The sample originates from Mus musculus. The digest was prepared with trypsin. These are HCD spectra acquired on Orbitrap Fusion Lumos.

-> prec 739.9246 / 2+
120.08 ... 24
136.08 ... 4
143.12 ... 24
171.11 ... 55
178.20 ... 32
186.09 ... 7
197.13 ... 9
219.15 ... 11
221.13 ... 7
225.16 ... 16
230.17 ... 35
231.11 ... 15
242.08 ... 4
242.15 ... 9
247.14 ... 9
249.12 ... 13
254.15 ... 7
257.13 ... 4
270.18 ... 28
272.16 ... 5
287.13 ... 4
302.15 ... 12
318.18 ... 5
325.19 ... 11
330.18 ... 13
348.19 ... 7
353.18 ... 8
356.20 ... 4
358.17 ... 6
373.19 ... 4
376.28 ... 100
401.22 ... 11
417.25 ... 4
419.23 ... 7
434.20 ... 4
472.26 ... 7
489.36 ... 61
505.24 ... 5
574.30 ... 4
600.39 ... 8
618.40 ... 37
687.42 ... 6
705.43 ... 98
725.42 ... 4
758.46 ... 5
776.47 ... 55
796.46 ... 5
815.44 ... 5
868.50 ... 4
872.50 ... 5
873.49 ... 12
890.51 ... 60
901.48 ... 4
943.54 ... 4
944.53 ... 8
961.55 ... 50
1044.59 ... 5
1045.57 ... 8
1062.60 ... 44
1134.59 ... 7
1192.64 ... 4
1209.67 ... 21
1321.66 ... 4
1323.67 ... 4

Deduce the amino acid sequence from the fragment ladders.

With a charge of 2+, the precursor at m/z 739.9246 amounts to 1477.835 Da as a neutral molecule.

y series from the C-terminal end, starting value H2O + H+ (19.018):
y1 376.28: +357.26 = K(+229.16)
y2 489.36: +113.08 = L/I
y3 618.40: +129.04 = E
y4 705.43: +87.03 = S
y5 776.47: +71.04 = A
y6 890.51: +114.04 = N
y7 961.55: +71.04 = A
y8 1062.60: +101.05 = T
y9 1209.67: +147.07 = F
Remaining mass between the last y ion and MH+: 269.17 = maybe L/I + R; order not shown

b series, reading in from the N-terminus, initial value a proton (1.007):
b2 171.11: +170.10 = maybe A + V, or G + L/I; order not shown
b3 270.18: +99.07 = V
b4 417.25: +147.07 = F

Putting the steps together: {170.10}VFTANASELK[+229.1629]. This is not a full sequence. L = Leu or Ile.

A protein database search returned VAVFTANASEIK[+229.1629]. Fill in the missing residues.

- VA: calculated 170.106, observed 170.10
Peptide mass: 1477.834 Da (calculated).

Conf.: 99%
Labelled peaks: y(1) at 376.28; y(2) at 489.36; y(3) at 618.40; y(4) at 705.43; y(5) at 776.47; y(6) at 890.51; y(7) at 961.55; y(8) at 1062.60; y(9) at 1209.67; b(2) at 171.11; b(3) at 270.18; b(4) at 417.25; y(3)-H2O at 600.39; y(4)-H2O at 687.42; y(5)-H2O at 758.46; y(6)-H2O at 872.50; y(6)-NH3 at 873.49; y(7)-H2O at 943.54; y(7)-NH3 at 944.53; y(8)-H2O at 1044.59; y(8)-NH3 at 1045.57; y(9)-NH3 at 1192.64; a(2) at 143.12; internal-AN at 186.09; internal-VF-CO at 219.15; internal-FT-CO at 221.13; internal-FT-H2O at 231.11; internal-VF at 247.14; internal-FT at 249.12; internal-ANA at 257.13; internal-TAN at 287.13; internal-AVF at 318.18; internal-VFT-H2O at 330.18; internal-VFT at 348.19; internal-TANA at 358.17; internal-AVFT at 419.23; internal-FTAN at 434.20; immonium F at 120.08; cleaved tag at 230.17